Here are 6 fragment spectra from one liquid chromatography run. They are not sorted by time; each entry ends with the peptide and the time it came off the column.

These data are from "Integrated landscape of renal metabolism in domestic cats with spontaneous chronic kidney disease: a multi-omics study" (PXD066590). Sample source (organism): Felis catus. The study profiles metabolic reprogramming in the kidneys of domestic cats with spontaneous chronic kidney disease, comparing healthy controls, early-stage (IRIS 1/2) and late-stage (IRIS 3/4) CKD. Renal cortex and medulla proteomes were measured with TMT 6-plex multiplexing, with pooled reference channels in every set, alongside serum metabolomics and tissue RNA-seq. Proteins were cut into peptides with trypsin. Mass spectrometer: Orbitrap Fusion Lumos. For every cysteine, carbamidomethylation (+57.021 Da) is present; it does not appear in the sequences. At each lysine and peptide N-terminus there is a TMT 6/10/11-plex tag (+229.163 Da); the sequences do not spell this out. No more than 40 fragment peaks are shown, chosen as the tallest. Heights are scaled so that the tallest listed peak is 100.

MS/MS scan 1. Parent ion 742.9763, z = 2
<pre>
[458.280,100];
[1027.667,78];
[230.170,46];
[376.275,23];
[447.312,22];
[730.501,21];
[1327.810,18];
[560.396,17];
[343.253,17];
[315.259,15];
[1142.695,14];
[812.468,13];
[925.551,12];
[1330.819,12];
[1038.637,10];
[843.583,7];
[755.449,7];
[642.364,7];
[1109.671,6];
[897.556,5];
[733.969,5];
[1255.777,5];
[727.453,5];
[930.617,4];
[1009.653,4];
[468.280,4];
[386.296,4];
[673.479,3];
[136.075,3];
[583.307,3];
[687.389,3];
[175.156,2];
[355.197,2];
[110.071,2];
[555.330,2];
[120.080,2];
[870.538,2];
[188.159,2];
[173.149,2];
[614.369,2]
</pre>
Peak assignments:
intact tag: 230.170
a1: 315.259
b1: 343.253
PSLG internal: 355.197
y1: 376.275
y2: 447.312
b2: 458.280
PSLGI internal: 468.280
b3: 555.330
y3: 560.396
a4: 614.369
b4: 642.364
y4: 673.479
a5: 727.453
y5: 730.501
precursor-H2O++: 733.969
b5: 755.449
b6: 812.468
y6: 843.583
a7: 897.556
b7: 925.551
y7: 930.617
y8-H2O: 1009.653
y8: 1027.667
b8: 1038.637
b9: 1109.671
y9: 1142.695
Best hit: IDPSLGIIAK
Reliability: very strong, 99%
RT (min): 129.1

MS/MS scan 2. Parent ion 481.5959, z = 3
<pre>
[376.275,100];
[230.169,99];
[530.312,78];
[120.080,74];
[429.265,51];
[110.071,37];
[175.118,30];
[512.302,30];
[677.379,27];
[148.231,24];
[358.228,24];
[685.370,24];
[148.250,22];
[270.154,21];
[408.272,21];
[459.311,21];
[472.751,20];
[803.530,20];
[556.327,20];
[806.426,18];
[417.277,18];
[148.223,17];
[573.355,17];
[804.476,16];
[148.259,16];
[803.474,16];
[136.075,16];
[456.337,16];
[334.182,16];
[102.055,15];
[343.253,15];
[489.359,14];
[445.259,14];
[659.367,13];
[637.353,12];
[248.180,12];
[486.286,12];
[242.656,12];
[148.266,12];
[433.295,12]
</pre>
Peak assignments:
immonium E: 102.055
immonium F: 120.080
intact tag: 230.169
b1: 358.228
y1: 376.275
b2: 429.265
y2-CH4SO: 459.311
b3-H2O: 512.302
b3: 530.312
y3-CH4SO: 573.355
y3: 637.353
b4-H2O: 659.367
b4: 677.379
b5: 806.426
Best hit: QATFENM(+15.99)K
Reliability: very strong, 99%
RT (min): 43.0

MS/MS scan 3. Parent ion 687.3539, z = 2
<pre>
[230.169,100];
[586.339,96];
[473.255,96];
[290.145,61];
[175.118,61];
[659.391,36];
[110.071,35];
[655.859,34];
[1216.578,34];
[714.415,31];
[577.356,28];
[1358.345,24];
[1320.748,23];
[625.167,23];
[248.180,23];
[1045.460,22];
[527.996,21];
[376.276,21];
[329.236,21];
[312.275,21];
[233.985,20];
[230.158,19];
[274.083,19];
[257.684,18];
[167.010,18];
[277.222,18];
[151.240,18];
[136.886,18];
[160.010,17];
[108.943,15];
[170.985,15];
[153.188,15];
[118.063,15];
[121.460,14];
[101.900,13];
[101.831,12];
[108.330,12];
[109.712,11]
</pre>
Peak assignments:
immonium H: 110.071
y1: 175.118
intact tag: 230.169
y2: 290.145
b1: 329.236
b3: 577.356
b4: 714.415
y9: 1045.460
Best hit: VTFHPTGDDR
Reliability: very strong, 98%
RT (min): 26.6

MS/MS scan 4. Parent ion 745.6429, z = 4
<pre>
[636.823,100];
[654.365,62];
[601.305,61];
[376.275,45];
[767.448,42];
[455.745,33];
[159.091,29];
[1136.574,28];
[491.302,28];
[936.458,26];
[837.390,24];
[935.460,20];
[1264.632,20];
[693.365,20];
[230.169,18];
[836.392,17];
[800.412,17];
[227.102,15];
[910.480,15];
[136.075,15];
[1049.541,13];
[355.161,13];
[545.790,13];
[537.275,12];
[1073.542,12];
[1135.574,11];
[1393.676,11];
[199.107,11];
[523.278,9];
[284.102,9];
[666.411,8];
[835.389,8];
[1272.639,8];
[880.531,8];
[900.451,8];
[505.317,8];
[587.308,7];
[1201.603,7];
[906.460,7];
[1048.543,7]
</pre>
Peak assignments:
immonium Y: 136.075
immonium W: 159.091
intact tag: 230.169
y1: 376.275
b6++: 455.745
y2: 491.302
b7++: 537.275
b8++: 601.305
b9++: 636.823
y3: 654.365
b4: 666.411
b10++: 693.365
y4: 767.448
b12++: 800.412
y5: 880.531
b14++: 900.451
b6: 910.480
b7: 1073.542
b8: 1201.603
b9: 1272.639
Best hit: VHTVEDYQAIVDAEWNILYDK
Reliability: very strong, 99%
RT (min): 152.1

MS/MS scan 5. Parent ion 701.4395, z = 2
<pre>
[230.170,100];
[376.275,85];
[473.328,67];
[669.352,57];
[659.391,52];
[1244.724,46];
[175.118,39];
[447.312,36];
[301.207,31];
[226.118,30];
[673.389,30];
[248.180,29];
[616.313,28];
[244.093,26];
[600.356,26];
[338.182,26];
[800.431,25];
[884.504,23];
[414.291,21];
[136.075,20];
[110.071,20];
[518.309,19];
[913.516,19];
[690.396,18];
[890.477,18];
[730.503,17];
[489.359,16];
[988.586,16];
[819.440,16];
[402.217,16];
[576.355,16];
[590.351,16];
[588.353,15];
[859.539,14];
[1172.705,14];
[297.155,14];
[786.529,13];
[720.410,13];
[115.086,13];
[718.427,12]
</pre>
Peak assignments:
intact tag: 230.170
b1: 301.207
y1: 376.275
b2: 414.291
y2: 489.359
y4: 730.503
b5: 800.431
y5: 859.539
b6: 913.516
y6: 988.586
Best hit: ALEEQLLK
Reliability: very strong, 99%
RT (min): 99.7

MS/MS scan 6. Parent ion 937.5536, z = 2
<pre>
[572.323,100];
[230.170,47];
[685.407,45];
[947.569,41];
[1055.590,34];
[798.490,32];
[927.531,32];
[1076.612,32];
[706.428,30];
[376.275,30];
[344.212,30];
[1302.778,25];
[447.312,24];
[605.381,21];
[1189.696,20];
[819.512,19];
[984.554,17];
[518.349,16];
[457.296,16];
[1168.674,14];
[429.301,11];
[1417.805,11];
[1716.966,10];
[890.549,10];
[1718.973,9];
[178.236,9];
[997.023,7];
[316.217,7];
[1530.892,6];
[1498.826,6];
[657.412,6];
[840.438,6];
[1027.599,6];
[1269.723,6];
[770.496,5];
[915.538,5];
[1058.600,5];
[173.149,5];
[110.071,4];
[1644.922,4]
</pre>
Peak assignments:
intact tag: 230.170
a1: 316.217
b1: 344.212
y1: 376.275
a2: 429.301
y2: 447.312
b2: 457.296
y3: 518.349
b3: 572.323
y4: 605.381
a4: 657.412
b4: 685.407
y5: 706.428
a5: 770.496
b5: 798.490
y6: 819.512
y7: 890.549
b6: 927.531
y8: 947.569
b7: 984.554
a8: 1027.599
b8: 1055.590
y9-H2O: 1058.600
y9: 1076.612
b9: 1168.674
y10: 1189.696
b10: 1269.723
y11: 1302.778
y12: 1417.805
b13: 1498.826
y13: 1530.892
Best hit: NLDLLEGAITSAAK
Reliability: very strong, 99%
RT (min): 145.5